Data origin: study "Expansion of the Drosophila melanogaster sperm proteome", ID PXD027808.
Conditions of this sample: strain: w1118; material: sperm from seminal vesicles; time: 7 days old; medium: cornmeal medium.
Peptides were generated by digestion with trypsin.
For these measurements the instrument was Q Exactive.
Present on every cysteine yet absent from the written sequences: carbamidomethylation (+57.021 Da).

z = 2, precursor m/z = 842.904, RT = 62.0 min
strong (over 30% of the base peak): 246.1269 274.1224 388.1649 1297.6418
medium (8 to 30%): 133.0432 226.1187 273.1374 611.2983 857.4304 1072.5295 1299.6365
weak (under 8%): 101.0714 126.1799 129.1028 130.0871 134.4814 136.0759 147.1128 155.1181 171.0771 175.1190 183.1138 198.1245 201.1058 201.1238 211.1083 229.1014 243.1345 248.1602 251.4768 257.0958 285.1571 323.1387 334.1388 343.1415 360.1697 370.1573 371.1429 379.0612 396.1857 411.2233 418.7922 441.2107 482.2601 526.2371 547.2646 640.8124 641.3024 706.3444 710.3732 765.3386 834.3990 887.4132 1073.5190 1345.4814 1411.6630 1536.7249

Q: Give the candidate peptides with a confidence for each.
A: CLNPQSQFVEAYTK - 99%

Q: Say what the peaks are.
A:
101.07,Q immonium
129.10,y1-18
130.09,y1-17
133.04,a1
136.08,Y immonium
147.11,y1
198.12,int. PQ-28
226.12,int. PQ
246.13,a2
248.16,y2
274.12,b2
360.17,a3
370.16,b3-18
388.16,b3
411.22,y3
441.21,int. PQSQ
482.26,y4
611.30,y5
640.81,y11-17^2+
706.34,y12^2+
710.37,y6
1072.53,y9
1297.64,y11

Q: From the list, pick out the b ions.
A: b2 and b3.

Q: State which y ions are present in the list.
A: y1, y2, y3, y4, y5, y6, y9, y11 and y12.

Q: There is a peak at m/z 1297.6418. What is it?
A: The annotation at m/z 1297.6418 is y11, which stands for the last 11 residues (PQSQFVEAYTK), charge 1+.